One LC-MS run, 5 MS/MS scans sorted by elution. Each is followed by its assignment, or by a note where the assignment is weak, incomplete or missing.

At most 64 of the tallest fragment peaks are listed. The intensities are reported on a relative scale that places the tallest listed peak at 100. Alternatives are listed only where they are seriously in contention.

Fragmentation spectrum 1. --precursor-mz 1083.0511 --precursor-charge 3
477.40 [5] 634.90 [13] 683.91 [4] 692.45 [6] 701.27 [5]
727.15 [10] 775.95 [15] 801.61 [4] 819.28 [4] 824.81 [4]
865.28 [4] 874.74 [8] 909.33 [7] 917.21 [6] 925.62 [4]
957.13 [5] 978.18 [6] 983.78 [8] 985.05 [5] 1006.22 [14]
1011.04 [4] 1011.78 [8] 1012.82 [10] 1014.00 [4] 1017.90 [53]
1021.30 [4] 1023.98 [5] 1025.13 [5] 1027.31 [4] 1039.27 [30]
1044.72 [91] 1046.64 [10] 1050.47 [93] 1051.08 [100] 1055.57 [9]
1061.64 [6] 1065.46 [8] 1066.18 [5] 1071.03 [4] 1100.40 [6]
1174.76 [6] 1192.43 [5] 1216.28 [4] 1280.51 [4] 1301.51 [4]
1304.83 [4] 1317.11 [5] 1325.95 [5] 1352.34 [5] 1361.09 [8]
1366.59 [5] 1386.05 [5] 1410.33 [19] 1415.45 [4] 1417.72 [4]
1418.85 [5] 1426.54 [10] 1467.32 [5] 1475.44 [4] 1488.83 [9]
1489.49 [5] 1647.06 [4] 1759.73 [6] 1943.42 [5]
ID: VTNDSSSSSSSSSSDS[Phospho]DS[Phospho]DGEEHDSDRAPR
Confidence: toss-up
Alternatives: VTNDSSSSSSSSSS[Phospho]DSDS[Phospho]DGEEHDSDRAPR [long shot]; VTNDSSSSSSSSS[Phospho]SDSDS[Phospho]DGEEHDSDRAPR [long shot]; VTNDS[Phospho]SSSSSSSSSDSDS[Phospho]DGEEHDSDRAPR [long shot]
Ion assignments (best match):
477.40 [5][?] 634.90 [13][y11(2+)] 683.91 [4][?] 692.45 [6][y12(2+)] 701.27 [5][y6]
727.15 [10][y13-H3PO4(2+)] 775.95 [15][y13(2+)] 801.61 [4][?] 819.28 [4][?] 824.81 [4][?]
865.28 [4][b9] 874.74 [8][?] 909.33 [7][?] 917.21 [6][?] 925.62 [4][y16-H3PO4(2+)]
957.13 [5][?] 978.18 [6][?] 983.78 [8][y28-H3PO4(3+)] 985.05 [5][?] 1006.22 [14][?]
1011.04 [4][?] 1011.78 [8][?] 1012.82 [10][y18-H3PO4(2+)] 1014.00 [4][?] 1017.90 [53][y17(2+)]
1021.30 [4][?] 1023.98 [5][?] 1025.13 [5][?] 1027.31 [4][?] 1039.27 [30][b11]
1044.72 [91][?] 1046.64 [10][?] 1050.47 [93][prec-H3PO4(3+)] 1051.08 [100][?] 1055.57 [9][?]
1061.64 [6][y18(2+)] 1065.46 [8][y9-NH3] 1066.18 [5][?] 1071.03 [4][?] 1100.40 [6][?]
1174.76 [6][?] 1192.43 [5][?] 1216.28 [4][b23(2+)] 1280.51 [4][?] 1301.51 [4][?]
1304.83 [4][?] 1317.11 [5][y25-H3PO4(2+)] 1325.95 [5][b26-H3PO4(2+)] 1352.34 [5][?] 1361.09 [8][?]
1366.59 [5][?] 1386.05 [5][?] 1410.33 [19][?] 1415.45 [4][b15] 1417.72 [4][?]
1418.85 [5][?] 1426.54 [10][?] 1467.32 [5][y27(2+)] 1475.44 [4][?] 1488.83 [9][b28(2+)]
1489.49 [5][?] 1647.06 [4][?] 1759.73 [6][?] 1943.42 [5][?]

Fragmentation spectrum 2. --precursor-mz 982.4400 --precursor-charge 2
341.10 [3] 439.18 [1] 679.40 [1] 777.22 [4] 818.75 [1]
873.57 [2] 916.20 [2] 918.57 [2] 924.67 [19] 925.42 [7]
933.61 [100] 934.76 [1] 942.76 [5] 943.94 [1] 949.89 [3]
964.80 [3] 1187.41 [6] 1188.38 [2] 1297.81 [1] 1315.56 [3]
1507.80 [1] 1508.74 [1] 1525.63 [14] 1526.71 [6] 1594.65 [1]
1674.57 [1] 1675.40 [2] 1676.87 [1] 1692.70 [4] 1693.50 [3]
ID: RDS[Phospho]PLQGGGQQNSQAGQR
Confidence: toss-up
Ion assignments:
341.10 [3][b3-H3PO4] 439.18 [1][?] 679.40 [1][b6-H3PO4] 777.22 [4][b6] 818.75 [1][?]
873.57 [2][?] 916.20 [2][?] 918.57 [2][?] 924.67 [19][?] 925.42 [7][?]
933.61 [100][prec-H3PO4(2+)] 934.76 [1][?] 942.76 [5][?] 943.94 [1][?] 949.89 [3][?]
964.80 [3][?] 1187.41 [6][?] 1188.38 [2][?] 1297.81 [1][?] 1315.56 [3][y13]
1507.80 [1][?] 1508.74 [1][?] 1525.63 [14][y15] 1526.71 [6][y15 isotope] 1594.65 [1][y16-H3PO4]
1674.57 [1][?] 1675.40 [2][?] 1676.87 [1][?] 1692.70 [4][y16] 1693.50 [3][y16 isotope]

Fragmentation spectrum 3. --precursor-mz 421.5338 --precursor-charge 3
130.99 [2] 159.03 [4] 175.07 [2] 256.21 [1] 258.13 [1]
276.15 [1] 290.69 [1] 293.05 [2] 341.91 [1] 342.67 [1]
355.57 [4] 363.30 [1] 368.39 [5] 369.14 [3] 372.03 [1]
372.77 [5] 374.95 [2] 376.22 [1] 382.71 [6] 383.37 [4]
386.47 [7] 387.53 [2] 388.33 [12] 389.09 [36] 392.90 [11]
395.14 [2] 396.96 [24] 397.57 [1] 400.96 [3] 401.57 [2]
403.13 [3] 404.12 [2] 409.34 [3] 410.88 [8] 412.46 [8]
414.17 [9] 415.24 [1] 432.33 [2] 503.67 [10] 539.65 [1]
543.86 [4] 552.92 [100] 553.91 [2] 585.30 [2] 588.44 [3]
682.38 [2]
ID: SAVRPS[Phospho]PSPER
Confidence: near certain
Modified residues: phosphorylation on S6; Mass error: -1.6 ppm; Intensity explained: 71%; Backbone bonds with an ion: 6 of 10; Residues whose order the peaks leave open: V3-R4, P5-P7, P9-E10
Ion assignments:
130.99 [2][?] 159.03 [4][b2] 175.07 [2][y1] 256.21 [1][?] 258.13 [1][?]
276.15 [1][?] 290.69 [1][?] 293.05 [2][?] 341.91 [1][?] 342.67 [1][?]
355.57 [4][?] 363.30 [1][?] 368.39 [5][?] 369.14 [3][?] 372.03 [1][?]
372.77 [5][?] 374.95 [2][?] 376.22 [1][?] 382.71 [6][b8-H3PO4(2+)] 383.37 [4][?]
386.47 [7][?] 387.53 [2][?] 388.33 [12][b7(2+)] 389.09 [36][prec-H3PO4(3+)] 392.90 [11][y10(3+)]
395.14 [2][?] 396.96 [24][b4-NH3] 397.57 [1][?] 400.96 [3][y3] 401.57 [2][?]
403.13 [3][?] 404.12 [2][?] 409.34 [3][?] 410.88 [8][?] 412.46 [8][?]
414.17 [9][b4] 415.24 [1][b4 isotope] 432.33 [2][?] 503.67 [10][y8(2+) or y9-H3PO4(2+)] 539.65 [1][?]
543.86 [4][?] 552.92 [100][y9(2+)] 553.91 [2][?] 585.30 [2][?] 588.44 [3][y10(2+)]
682.38 [2][?]

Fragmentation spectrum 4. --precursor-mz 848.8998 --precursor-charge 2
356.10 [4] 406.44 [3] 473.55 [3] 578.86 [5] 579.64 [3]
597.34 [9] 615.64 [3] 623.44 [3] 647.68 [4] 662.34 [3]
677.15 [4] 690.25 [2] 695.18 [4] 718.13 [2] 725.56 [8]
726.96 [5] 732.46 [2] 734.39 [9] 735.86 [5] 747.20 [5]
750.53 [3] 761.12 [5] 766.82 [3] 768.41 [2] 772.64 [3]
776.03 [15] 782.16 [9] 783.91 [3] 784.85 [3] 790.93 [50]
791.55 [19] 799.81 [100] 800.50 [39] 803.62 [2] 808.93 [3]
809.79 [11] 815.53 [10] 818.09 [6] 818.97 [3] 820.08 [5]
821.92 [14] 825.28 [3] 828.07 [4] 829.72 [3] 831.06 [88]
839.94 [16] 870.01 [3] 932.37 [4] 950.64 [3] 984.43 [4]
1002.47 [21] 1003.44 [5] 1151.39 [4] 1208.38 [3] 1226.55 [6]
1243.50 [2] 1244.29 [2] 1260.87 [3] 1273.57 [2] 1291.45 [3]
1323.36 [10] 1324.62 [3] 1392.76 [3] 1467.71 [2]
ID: KTGSPGS[Phospho]PSAGGVQSTAK
Confidence: very likely
Modified residues: phosphorylation on S7; Mass error: +1.3 ppm; Intensity explained: 38%; Backbone bonds with an ion: 8 of 17; Residues whose order the peaks leave open: G3-S4, G6-S7, P8-A10, G12-Q14, S15-K18
Ion assignments:
356.10 [4][b4-H2O] 406.44 [3][?] 473.55 [3][?] 578.86 [5][?] 579.64 [3][?]
597.34 [9][b14-H3PO4(2+) or b7-H3PO4] 615.64 [3][?] 623.44 [3][?] 647.68 [4][?] 662.34 [3][?]
677.15 [4][b7-H2O] 690.25 [2][y7] 695.18 [4][b7] 718.13 [2][?] 725.56 [8][?]
726.96 [5][?] 732.46 [2][?] 734.39 [9][y16(2+)] 735.86 [5][?] 747.20 [5][y8]
750.53 [3][?] 761.12 [5][?] 766.82 [3][?] 768.41 [2][?] 772.64 [3][?]
776.03 [15][b17(2+) or y17-H2O(2+)] 782.16 [9][?] 783.91 [3][?] 784.85 [3][y17(2+)] 790.93 [50][?]
791.55 [19][?] 799.81 [100][prec-H3PO4(2+)] 800.50 [39][?] 803.62 [2][?] 808.93 [3][?]
809.79 [11][?] 815.53 [10][?] 818.09 [6][?] 818.97 [3][?] 820.08 [5][?]
821.92 [14][?] 825.28 [3][?] 828.07 [4][?] 829.72 [3][?] 831.06 [88][?]
839.94 [16][prec-H2O(2+)] 870.01 [3][?] 932.37 [4][?] 950.64 [3][?] 984.43 [4][y11-H2O]
1002.47 [21][y11] 1003.44 [5][y11 isotope] 1151.39 [4][y12-H2O] 1208.38 [3][y13-H2O] 1226.55 [6][y13]
1243.50 [2][?] 1244.29 [2][?] 1260.87 [3][?] 1273.57 [2][?] 1291.45 [3][b14]
1323.36 [10][y14] 1324.62 [3][?] 1392.76 [3][?] 1467.71 [2][?]

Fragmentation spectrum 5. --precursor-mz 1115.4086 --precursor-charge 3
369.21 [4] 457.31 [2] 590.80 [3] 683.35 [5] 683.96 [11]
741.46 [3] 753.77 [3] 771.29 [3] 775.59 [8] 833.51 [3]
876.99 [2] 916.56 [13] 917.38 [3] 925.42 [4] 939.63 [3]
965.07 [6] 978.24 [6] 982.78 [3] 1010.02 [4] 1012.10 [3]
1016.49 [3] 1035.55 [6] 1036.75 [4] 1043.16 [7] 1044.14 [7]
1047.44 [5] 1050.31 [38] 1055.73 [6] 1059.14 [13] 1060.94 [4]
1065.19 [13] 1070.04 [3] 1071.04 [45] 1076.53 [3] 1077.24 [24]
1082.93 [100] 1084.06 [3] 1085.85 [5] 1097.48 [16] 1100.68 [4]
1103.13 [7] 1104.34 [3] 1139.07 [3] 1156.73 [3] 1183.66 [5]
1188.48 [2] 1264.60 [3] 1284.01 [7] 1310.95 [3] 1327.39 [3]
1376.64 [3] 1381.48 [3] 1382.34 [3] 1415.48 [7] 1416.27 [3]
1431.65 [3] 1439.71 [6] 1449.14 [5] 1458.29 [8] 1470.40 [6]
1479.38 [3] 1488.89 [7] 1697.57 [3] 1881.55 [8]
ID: VTNDSSSSSSSSSSDS[Phospho]DS[Phospho]DGEEHDSDRAPPR
Confidence: long shot
Alternatives: VTNDSSSSSSSS[Phospho]SSDSDS[Phospho]DGEEHDSDRAPPR [long shot]; VTNDSSSSSSSSS[Phospho]SDSDS[Phospho]DGEEHDSDRAPPR [long shot]; VTNDSSSSSSSSSS[Phospho]DSDS[Phospho]DGEEHDSDRAPPR [long shot]
Ion assignments (best match):
369.21 [4][y3] 457.31 [2][y8(2+)] 590.80 [3][?] 683.35 [5][y12(2+)] 683.96 [11][?]
741.46 [3][?] 753.77 [3][?] 771.29 [3][?] 775.59 [8][y14-H3PO4(2+)] 833.51 [3][?]
876.99 [2][?] 916.56 [13][y16-H3PO4(2+)] 917.38 [3][?] 925.42 [4][?] 939.63 [3][?]
965.07 [6][?] 978.24 [6][?] 982.78 [3][?] 1010.02 [4][?] 1012.10 [3][?]
1016.49 [3][?] 1035.55 [6][?] 1036.75 [4][?] 1043.16 [7][?] 1044.14 [7][?]
1047.44 [5][?] 1050.31 [38][y9] 1055.73 [6][?] 1059.14 [13][?] 1060.94 [4][y19-H3PO4(2+)]
1065.19 [13][?] 1070.04 [3][?] 1071.04 [45][?] 1076.53 [3][?] 1077.24 [24][?]
1082.93 [100][prec-H3PO4(3+)] 1084.06 [3][?] 1085.85 [5][?] 1097.48 [16][?] 1100.68 [4][?]
1103.13 [7][?] 1104.34 [3][?] 1139.07 [3][?] 1156.73 [3][?] 1183.66 [5][?]
1188.48 [2][?] 1264.60 [3][?] 1284.01 [7][y23(2+)] 1310.95 [3][?] 1327.39 [3][y24(2+)]
1376.64 [3][?] 1381.48 [3][?] 1382.34 [3][?] 1415.48 [7][b15] 1416.27 [3][?]
1431.65 [3][?] 1439.71 [6][b28-H3PO4(2+)] 1449.14 [5][?] 1458.29 [8][y27(2+)] 1470.40 [6][?]
1479.38 [3][?] 1488.89 [7][?] 1697.57 [3][b17] 1881.55 [8][b19-H3PO4]

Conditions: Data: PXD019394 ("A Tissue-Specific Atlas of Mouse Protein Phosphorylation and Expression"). Origin (species): Mus musculus. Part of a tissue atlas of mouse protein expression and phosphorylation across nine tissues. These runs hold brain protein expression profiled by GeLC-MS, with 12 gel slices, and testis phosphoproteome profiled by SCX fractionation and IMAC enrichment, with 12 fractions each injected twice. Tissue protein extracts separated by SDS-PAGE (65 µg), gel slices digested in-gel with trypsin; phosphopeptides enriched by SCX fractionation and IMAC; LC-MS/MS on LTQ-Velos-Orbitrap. Sample details: run type: fraction series; material: testis; extract: phosphopeptides, SCX-IMAC enrichment; fraction: 10. Protease for the digest: trypsin. Fragmentation technique: CID. MS2 resolution: low (0.5 m/z tolerance).